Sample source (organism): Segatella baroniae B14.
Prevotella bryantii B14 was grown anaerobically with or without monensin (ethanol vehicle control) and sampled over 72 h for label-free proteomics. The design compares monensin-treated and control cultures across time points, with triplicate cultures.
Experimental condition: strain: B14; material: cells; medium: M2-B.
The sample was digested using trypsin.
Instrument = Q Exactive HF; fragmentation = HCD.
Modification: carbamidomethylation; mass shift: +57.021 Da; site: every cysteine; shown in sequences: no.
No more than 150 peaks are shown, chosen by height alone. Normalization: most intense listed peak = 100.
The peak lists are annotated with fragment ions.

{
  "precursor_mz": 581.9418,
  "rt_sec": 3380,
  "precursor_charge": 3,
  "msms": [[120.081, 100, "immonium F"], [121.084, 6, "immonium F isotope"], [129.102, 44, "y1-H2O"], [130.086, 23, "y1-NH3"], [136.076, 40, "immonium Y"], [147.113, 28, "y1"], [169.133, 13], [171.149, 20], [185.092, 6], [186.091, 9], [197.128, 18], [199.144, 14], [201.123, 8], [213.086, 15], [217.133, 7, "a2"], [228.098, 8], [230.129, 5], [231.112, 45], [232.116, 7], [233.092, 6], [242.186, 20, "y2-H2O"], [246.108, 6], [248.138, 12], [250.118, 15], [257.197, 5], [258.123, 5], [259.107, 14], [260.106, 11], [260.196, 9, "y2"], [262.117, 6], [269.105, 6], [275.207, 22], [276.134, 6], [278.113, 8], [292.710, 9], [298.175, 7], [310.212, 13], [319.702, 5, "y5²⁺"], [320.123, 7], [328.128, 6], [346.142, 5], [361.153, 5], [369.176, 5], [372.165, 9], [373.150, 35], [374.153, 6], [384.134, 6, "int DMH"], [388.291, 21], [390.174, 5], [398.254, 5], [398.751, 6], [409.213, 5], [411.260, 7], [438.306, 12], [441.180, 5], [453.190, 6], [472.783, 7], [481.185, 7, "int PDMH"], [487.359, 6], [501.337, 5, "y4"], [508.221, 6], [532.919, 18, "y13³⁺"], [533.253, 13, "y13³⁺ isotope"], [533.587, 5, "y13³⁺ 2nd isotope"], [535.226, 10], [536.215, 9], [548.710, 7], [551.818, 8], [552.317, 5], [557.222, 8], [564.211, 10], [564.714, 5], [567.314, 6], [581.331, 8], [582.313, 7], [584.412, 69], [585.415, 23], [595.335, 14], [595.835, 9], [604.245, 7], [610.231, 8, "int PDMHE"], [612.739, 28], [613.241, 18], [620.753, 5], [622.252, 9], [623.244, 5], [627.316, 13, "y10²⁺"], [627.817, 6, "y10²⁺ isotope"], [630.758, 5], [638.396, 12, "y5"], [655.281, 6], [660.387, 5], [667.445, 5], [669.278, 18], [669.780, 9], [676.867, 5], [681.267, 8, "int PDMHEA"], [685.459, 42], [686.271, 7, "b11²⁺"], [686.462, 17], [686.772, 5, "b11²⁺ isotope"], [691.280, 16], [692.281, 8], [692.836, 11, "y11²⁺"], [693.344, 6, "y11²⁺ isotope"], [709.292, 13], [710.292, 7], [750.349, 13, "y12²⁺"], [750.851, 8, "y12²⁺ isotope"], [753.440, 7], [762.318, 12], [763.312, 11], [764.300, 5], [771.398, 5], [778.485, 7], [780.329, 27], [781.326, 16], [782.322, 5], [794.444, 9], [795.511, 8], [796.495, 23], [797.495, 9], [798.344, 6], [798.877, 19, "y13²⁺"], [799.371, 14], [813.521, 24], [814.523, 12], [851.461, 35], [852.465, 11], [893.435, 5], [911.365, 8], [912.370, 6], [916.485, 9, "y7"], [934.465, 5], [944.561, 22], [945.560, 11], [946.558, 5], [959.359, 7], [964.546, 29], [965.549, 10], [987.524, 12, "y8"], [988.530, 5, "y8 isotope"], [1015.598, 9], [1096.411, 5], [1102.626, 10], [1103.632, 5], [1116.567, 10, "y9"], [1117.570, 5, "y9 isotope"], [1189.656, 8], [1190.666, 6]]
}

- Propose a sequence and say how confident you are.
  - FPDMHEAYDHQLIK (prob. 99%)
Apparently also in the isolation window: QFNYSSAMQTPVLKK, charge 3, m/z 581.30; its peaks: 275.207 [y2], 276.134 [b2], 388.291 [y3], 390.174 [b3], 487.359 [y4], 584.412 [y5], 685.459 [y6], 798.344 [b7], 813.521 [y7], 944.561 [y8], 1015.598 [y9], 1102.626 [y10], 1189.656 [y11]